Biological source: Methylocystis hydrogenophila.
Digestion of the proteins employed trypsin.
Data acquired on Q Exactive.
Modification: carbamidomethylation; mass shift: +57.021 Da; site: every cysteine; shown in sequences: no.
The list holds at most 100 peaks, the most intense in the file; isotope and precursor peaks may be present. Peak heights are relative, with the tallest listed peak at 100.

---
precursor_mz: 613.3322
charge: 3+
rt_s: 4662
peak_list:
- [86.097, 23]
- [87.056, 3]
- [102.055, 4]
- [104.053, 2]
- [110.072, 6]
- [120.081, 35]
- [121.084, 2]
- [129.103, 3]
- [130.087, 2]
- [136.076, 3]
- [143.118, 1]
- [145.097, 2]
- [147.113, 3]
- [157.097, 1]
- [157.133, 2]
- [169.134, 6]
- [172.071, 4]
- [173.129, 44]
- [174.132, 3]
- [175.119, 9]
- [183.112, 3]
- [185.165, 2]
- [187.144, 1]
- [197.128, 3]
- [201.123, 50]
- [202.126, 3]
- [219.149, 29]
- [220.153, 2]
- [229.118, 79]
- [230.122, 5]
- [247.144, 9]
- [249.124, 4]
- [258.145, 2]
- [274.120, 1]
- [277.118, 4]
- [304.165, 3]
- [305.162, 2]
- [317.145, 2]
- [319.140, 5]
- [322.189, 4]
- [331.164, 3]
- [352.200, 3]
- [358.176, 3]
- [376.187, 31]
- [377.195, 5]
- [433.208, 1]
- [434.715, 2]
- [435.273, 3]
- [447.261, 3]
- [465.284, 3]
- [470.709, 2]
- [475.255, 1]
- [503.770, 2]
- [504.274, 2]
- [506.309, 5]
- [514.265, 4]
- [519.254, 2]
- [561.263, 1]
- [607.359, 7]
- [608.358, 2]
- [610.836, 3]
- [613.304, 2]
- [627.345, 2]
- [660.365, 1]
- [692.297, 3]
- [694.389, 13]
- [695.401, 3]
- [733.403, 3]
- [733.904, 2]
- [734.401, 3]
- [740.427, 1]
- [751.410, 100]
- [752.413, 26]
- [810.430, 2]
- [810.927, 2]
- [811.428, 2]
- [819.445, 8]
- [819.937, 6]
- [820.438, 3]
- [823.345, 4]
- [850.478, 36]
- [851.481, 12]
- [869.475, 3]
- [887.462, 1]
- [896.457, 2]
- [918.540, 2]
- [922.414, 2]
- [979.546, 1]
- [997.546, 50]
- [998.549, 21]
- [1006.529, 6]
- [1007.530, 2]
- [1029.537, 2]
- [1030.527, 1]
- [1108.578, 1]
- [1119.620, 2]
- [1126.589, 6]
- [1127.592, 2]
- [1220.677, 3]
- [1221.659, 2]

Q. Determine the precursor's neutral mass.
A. Computed: 1836.975 Da. Method: (m/z − 1.00728) × 3.

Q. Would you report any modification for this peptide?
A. Modifications to report: none.

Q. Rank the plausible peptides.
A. SLGNFVTIHELLHTEK
Conf.: high

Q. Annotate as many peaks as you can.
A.
ion	m/z
y1	147.113
y4	514.265
y5	627.345
y6	740.427
y7	869.475
y8	1006.529
y8(2+)	503.770
y9	1119.620
y10	1220.677
y10(2+)	610.836
y11(2+)	660.365
y14(2+)	819.445
b2	201.123
b3	258.145
b5	519.254
y1-18	129.103
y1-17	130.087
y4-17(2+)	249.124
y14-18(2+)	810.430
b2-18	183.112
a2	173.129
internal GNF	319.140
internal TIH	352.200
internal LLHT	465.284
immonium L/I	86.097
immonium N	87.056
immonium E	102.055
immonium H	110.072
immonium F	120.081
immonium F iso1	121.084
a2 iso1	174.132
b2 iso1	202.126
y8(2+) iso1	504.274
y14-18(2+) iso1	810.927
y14-18(2+) iso2	811.428
y8 iso1	1007.530
Likely co-fragmented peptide: VEFVGSTAIFR [z=2] - y1 175.119, b2 229.118, y2 322.189, b3 376.187, y3 435.273, b4 475.255, y4 506.309, y5 607.359, y6 694.389, y7 751.410, y8 850.478, y9 997.546, y10 1126.589